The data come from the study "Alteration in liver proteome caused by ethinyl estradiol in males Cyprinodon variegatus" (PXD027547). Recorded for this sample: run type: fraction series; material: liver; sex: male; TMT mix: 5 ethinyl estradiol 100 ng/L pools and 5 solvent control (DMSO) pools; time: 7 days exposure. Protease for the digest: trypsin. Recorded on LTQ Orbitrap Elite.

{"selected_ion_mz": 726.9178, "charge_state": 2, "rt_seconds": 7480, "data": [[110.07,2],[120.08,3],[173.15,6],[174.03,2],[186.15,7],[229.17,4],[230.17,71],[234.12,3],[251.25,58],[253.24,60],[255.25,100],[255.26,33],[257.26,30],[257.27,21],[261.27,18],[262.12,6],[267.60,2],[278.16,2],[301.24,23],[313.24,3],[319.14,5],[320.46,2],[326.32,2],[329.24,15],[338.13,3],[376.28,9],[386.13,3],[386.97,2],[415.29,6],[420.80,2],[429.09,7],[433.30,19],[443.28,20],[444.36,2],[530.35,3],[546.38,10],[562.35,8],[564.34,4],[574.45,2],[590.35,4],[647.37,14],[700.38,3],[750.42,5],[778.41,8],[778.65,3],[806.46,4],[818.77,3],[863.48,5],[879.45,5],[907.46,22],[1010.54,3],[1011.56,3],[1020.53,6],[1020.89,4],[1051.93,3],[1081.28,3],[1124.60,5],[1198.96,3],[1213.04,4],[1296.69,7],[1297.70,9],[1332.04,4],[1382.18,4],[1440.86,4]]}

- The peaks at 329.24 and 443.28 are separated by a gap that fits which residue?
  The step is 114.04; asparagine (N) has residue mass 114.04 and matches it.

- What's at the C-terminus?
  K (lysine).

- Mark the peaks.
  120.08 → Imm-F
230.17 → intact tag
301.24 → a1
319.14 → int. NFG
329.24 → b1
376.28 → y1
415.29 → a2
433.30 → y2
443.28 → b2
546.38 → y3
562.35 → a3
590.35 → b3
647.37 → b4
750.42 → a5
778.41 → b5
806.46 → y5
863.48 → y6
879.45 → a6
907.46 → b6
1010.54 → y7
1020.53 → b7
1124.60 → y8

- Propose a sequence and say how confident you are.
  [+229.1629]-VNFGMEIGK[+229.1629]
Posterior probability: 99%
Runners-up: none found

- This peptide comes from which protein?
  Pyruvate kinase (A0A3Q2CNI3), residues 503 to 511 (shared; other genes: 1).

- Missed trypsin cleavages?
  Zero missed sites.

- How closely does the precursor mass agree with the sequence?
  The m/z calculates to 726.9179, so the error is -0.1 ppm.

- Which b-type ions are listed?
  b1, b2, b3, b4, b5, b6 and b7.